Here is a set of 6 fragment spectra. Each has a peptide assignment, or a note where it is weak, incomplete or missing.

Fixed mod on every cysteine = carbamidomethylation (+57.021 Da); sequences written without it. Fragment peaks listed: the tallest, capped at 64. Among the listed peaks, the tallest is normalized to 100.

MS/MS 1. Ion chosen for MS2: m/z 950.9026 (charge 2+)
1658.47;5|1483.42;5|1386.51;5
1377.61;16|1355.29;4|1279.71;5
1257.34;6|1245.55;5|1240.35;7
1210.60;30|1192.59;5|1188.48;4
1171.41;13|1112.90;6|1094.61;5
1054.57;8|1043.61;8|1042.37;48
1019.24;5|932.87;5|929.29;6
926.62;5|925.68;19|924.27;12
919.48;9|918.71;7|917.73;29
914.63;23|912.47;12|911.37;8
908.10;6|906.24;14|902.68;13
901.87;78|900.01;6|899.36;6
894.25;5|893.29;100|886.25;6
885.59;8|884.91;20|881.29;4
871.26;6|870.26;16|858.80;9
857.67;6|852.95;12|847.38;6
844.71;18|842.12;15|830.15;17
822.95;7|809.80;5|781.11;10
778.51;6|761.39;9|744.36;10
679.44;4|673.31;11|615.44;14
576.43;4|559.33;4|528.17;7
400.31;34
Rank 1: QNPLAS[Phospho]PAPS[Phospho]YSQPQR (90%) or QNPLAS[Phospho]PAPSYS[Phospho]QPQR (5%)
The doubt is over which residue is modified.
Chemical formula: C75H119N23O31P2; Theoretical neutral mass: 1899.7918 Da; Precursor error: -0.6 ppm; Share of listed intensity explained: 36%; Residues the ladder does not order: Q1-N2, P3-A5, P7-A8, P9-S10, S12-Q13, P14-R16
Assigned peaks (best match):
y3 +PQR: 400.31
y5 +SQ: 615.44
y6 +Y: 778.51
y8 +PS[Phospho]: 1042.37
y10 +PA: 1210.60
y11 +S[Phospho]: 1377.61
y14++ +PLA: 830.15
y7-H3PO4: 847.38
y10-H2O: 1192.59
y11-H3PO4: 1279.71
y14-H3PO4++: 781.11
b6-H2O: 673.31
b11-H3PO4: 1188.48
y6-NH3 or b8-H3PO4: 761.39
parent-H3PO4++: 901.87

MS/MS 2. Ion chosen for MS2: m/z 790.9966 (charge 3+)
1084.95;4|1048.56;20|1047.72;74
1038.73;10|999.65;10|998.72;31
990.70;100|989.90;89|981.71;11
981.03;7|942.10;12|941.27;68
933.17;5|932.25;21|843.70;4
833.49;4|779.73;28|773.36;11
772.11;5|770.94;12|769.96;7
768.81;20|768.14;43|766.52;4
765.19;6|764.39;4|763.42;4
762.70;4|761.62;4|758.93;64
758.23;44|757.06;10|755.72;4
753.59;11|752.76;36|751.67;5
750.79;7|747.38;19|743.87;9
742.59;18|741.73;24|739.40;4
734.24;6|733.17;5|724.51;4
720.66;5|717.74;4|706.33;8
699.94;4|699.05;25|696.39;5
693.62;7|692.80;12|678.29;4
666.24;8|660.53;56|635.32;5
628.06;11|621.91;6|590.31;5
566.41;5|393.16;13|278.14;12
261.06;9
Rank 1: NYDPSETS[Phospho]EKCHFPSFAFK (30%) or NYDPSET[Phospho]SEKCHFPSFAFK (30%) or NYDPSETSEKCHFPS[Phospho]FAFK (20%) or NYDPS[Phospho]ETSEKCHFPSFAFK (15%)
The doubt is over which residue is modified.
Assigned peaks (best match):
y13++: 833.49
y16++ +PSE: 989.90
y16+++: 660.53
y17++ +D: 1047.72
b2 +NY: 278.14
b3 +D: 393.16
b6 +PSE: 706.33
y17-H3PO4++: 998.72
b2-NH3: 261.06
y17+++ or y11++: 699.05
y15++ or y16-H3PO4++: 941.27
parent-H3PO4+++: 758.23

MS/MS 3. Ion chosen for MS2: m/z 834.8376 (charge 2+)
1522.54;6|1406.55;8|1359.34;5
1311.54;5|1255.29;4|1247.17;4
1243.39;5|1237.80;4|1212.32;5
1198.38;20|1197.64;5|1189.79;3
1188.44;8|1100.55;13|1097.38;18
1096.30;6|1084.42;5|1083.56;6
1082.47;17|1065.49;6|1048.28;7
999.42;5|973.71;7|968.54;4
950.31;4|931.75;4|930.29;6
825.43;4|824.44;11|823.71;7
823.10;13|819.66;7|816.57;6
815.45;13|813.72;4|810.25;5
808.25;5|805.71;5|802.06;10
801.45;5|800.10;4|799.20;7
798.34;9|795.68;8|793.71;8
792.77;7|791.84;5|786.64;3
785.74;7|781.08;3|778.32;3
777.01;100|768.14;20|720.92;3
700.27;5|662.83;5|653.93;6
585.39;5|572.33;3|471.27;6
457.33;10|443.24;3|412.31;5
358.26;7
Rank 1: LDEITS[Phospho]DDDQFYK (99%)
Chemical formula: C69H102N15O31P; Theoretical neutral mass: 1667.6604 Da; Precursor error: +0.2 ppm; Share of listed intensity explained: 30%; Residues the ladder does not order: none
Assigned peaks:
y3 +FYK: 457.33
y4 +Q: 585.39
y5 +D: 700.27
y6 +D: 815.45
y7 +D: 930.29
y8 +S[Phospho]: 1097.38
y9 +T: 1198.38
y10 +I: 1311.54
y11++ +E: 720.92
y12++ +D: 778.32
b3 +LDE: 358.26
b4 +I: 471.27
b5 +T: 572.33
b10: 1212.32
b11 +F: 1359.34
b12 +Y: 1522.54
y6-NH3: 798.34
y8-H3PO4: 999.42
y9-H3PO4: 1100.55
a4: 443.24
y6 13C: 816.57

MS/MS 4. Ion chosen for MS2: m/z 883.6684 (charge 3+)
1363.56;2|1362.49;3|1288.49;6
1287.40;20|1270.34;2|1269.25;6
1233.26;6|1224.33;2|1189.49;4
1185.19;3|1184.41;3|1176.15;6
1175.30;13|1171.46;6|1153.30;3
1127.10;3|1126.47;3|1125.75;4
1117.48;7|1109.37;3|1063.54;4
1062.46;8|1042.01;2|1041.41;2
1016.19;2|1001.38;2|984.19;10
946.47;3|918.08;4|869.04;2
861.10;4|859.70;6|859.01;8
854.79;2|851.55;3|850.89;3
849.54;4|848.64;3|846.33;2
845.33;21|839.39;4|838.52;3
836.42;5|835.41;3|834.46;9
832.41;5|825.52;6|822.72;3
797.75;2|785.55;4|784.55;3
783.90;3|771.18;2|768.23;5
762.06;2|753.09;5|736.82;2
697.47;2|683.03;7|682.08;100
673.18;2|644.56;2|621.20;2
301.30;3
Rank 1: LADTS[Phospho]DGEMDGDPPYSHDHPMPQG (50%) or LADT[Phospho]SDGEMDGDPPYSHDHPMPQG (35%)
The doubt is over which residue is modified.
From protein: Protein EMSY-LIKE 1 (EML1, Q9C7C4); Organism: Arabidopsis thaliana
Assigned peaks (best match):
y12: 1362.49
y12++: 682.08
y18++: 984.19
y19++ +D: 1041.41
b8: 869.04
b15++: 822.72
b20++: 1109.37
b8-H3PO4: 771.18
b12-H2O: 1269.25
b21-H3PO4++: 1125.75
y21++ or b21++: 1175.30
b23++ or b12: 1287.40
b12-H2O 13C: 1270.34
y12 13C: 1363.56

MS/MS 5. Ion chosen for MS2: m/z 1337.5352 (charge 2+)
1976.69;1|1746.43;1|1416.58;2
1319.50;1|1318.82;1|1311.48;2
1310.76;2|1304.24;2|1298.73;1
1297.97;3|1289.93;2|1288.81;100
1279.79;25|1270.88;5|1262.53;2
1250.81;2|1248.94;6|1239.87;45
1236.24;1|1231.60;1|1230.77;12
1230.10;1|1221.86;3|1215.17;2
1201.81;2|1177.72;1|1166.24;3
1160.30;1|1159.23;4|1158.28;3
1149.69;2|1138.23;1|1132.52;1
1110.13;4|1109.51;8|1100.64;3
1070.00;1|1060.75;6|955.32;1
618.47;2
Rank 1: SSALPIETEYS[Phospho]GEAGEEKSES[Phospho]EGK (35%) or SSALPIETEYS[Phospho]GEAGEEKS[Phospho]ESEGK (35%) or SSALPIET[Phospho]EYSGEAGEEKSES[Phospho]EGK (5%) or SSALPIET[Phospho]EYSGEAGEEKS[Phospho]ESEGK (5%)
The doubt is over which residue is modified.
Assigned peaks (best match):
y20++: 1158.28
y21++ +L: 1215.17
y11-H3PO4: 1132.52
y20-H3PO4++: 1109.51
y21-H3PO4++: 1166.24
y22-H3PO4++: 1201.81
y11 or a11: 1230.77
parent-H3PO4++: 1288.81

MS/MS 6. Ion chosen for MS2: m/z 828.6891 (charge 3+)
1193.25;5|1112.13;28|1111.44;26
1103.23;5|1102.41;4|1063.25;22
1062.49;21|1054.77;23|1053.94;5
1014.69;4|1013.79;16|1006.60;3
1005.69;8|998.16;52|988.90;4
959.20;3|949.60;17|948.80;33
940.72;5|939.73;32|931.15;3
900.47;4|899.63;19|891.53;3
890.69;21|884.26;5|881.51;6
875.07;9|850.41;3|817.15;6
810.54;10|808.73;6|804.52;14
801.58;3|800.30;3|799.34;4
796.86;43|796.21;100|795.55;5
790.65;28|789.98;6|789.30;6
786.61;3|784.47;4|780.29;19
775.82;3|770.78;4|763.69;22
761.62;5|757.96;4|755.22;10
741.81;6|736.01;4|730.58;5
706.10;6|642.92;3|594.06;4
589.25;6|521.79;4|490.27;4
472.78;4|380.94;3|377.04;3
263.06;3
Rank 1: VYNLVEEEGS[Phospho]LES[Phospho]DDDKVKR (99%)
Chemical formula: C98H160N26O45P2; Theoretical neutral mass: 2483.0506 Da; Precursor error: -2.1 ppm; Share of listed intensity explained: 45%; Residues the ladder does not order: G9-S10, L11-R20
Assigned peaks:
y10++: 642.92
y12++ +GS[Phospho]: 755.22
y15++ +EEE: 948.80
y16++ +V: 998.16
y17++ +L: 1054.77
y18++ +N: 1111.44
y19++ +Y: 1193.25
b2 +VY: 263.06
b3 +N: 377.04
b4 +L: 490.27
b5 +V: 589.25
y8-H3PO4++: 472.78
y13-H2O++: 810.54
y14-H2O++: 875.07
y15-H3PO4++: 899.63
y17-H3PO4++: 1005.69
y18-H3PO4++: 1062.49
parent-H3PO4+++: 796.21

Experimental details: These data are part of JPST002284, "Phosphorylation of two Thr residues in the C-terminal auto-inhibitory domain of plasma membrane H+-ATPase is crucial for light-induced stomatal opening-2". Species: Arabidopsis thaliana. The digesting enzyme was trypsin. Analysis was carried out on LTQ Orbitrap. Low-resolution MS/MS; allow 0.5 m/z on fragment masses.